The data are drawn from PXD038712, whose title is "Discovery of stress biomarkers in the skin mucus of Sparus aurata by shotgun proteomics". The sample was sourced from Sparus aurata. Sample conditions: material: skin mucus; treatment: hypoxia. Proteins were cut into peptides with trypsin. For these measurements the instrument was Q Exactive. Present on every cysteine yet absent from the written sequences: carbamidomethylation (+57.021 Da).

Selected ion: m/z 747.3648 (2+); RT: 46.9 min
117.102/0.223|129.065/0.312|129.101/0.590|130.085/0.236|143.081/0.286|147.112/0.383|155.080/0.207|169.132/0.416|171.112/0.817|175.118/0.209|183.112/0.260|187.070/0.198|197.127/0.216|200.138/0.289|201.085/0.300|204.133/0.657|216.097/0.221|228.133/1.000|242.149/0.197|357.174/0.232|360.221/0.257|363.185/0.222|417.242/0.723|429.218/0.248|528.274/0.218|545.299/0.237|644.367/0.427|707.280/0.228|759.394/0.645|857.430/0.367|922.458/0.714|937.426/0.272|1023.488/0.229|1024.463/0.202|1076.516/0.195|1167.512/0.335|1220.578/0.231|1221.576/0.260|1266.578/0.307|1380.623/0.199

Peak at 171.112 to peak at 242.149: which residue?
For a gap of 71.037, the match is alanine (A), with residue mass 71.037.

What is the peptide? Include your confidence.
IGADNTYDVQGGVGK
Match confidence: 0.99

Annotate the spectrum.
129.065 internal GA, 129.101 y1-H2O+, 130.085 y1-NH3+, 147.112 y1+, 171.112 b2+, 187.070 internal AD, 200.138 internal VQ-CO, 204.133 y2+, 216.097 internal NT, 228.133 internal VQ, 242.149 b3+, 357.174 b4+, 360.221 y4+, 417.242 y5+, 528.274 y6-NH3+, 545.299 y6+, 644.367 y7+, 759.394 y8+, 922.458 y9+, 1380.623 y14+